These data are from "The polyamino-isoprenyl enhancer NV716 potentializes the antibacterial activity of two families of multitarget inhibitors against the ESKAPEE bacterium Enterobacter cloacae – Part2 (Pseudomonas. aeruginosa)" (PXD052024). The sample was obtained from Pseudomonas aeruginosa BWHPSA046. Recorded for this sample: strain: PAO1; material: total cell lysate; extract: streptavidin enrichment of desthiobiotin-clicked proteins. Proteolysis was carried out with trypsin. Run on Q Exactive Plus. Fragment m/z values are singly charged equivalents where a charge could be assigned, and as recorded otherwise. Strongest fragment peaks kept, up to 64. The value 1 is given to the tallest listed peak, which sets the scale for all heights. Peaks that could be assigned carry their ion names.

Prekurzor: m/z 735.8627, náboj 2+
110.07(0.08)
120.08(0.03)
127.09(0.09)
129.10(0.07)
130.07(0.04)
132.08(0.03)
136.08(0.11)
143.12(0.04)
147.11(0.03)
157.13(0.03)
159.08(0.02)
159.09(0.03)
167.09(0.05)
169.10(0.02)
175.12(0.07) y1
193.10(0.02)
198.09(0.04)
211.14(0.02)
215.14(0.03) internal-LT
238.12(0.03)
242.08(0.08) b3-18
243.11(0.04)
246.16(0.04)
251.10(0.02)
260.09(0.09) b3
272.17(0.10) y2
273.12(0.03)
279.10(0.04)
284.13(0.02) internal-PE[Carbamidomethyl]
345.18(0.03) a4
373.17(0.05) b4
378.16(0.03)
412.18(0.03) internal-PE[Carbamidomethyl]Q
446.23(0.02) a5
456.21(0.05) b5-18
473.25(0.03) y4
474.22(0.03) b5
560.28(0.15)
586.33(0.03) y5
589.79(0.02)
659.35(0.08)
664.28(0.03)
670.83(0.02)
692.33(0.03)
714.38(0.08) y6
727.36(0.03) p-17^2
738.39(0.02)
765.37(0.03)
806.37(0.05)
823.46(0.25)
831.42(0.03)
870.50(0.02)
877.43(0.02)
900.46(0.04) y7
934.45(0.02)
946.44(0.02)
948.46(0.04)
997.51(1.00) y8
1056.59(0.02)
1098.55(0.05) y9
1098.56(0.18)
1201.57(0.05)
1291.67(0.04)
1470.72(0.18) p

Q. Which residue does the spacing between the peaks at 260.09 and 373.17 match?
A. The observed gap, 113.08, agrees with the residue mass of leucine or isoleucine (L/I), 113.08.

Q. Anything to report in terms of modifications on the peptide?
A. Yes, this peptide has carbamidomethylation on E7.

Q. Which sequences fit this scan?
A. DSGLTPE[Carbamidomethyl]QISNPR - 0.90

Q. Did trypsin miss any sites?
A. Zero missed sites.

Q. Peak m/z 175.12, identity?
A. For m/z 175.12, the assignment is y1: the last residue (R), charge 1+.